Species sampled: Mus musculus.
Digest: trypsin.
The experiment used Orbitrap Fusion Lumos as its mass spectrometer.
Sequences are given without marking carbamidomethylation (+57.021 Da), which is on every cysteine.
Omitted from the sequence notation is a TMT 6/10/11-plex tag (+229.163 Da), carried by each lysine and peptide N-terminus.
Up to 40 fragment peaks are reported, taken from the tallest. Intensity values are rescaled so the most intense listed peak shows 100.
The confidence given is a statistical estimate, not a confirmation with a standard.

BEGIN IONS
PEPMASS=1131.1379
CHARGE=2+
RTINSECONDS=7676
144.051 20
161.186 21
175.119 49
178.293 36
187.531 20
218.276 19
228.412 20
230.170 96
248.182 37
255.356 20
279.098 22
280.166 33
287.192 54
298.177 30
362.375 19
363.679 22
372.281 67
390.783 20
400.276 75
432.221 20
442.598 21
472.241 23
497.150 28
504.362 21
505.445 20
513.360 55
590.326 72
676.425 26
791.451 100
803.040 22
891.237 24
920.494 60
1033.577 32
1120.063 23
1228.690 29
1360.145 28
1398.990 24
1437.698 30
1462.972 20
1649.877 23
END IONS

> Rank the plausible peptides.
- GLLYDEIPVTLIDSVQTR: 0.99

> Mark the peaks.
175.119 = y1, 590.326 = y5, 1228.690 = y11, 287.192 = b1, 400.276 = b2, 513.360 = b3, 676.425 = b4, 791.451 = b5, 920.494 = b6, 1033.577 = b7, 372.281 = a2, 279.098 = internal YD, 280.166 = internal PVT-H2O, 298.177 = internal PVT, 230.170 = tag ion